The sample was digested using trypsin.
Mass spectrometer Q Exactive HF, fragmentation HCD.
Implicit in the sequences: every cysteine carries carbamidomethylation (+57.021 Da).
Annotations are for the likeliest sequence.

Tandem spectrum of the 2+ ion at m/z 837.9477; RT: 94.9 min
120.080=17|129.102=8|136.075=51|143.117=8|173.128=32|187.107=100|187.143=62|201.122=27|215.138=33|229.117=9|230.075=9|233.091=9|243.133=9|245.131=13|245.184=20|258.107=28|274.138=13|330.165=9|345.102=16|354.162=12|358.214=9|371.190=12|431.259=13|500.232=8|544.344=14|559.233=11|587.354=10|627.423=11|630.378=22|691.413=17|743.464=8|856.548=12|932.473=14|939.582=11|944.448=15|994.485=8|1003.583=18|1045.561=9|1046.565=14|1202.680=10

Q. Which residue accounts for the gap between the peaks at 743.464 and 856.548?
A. The gap amounts to 113.084; the matching residue is leucine or isoleucine (L/I) at residue mass 113.084.

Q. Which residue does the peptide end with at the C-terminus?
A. It is valine (V).

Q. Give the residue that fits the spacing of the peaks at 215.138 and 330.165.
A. The observed gap, 115.027, agrees with the residue mass of aspartate (D), 115.027.

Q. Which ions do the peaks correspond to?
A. 187.143 a2+ | 215.138 b2+ | 330.165 b3+ | 345.102 internal-DND | 371.190 y4-H2O+ | 559.233 b5+ | 630.378 y6+ | 743.464 y7+ | 856.548 y8+ | 939.582 y9-CH4SO+ | 1003.583 y9+

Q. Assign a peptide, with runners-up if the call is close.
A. TLDNDIM[Oxidation]LIKLSSPV
How sure: 99%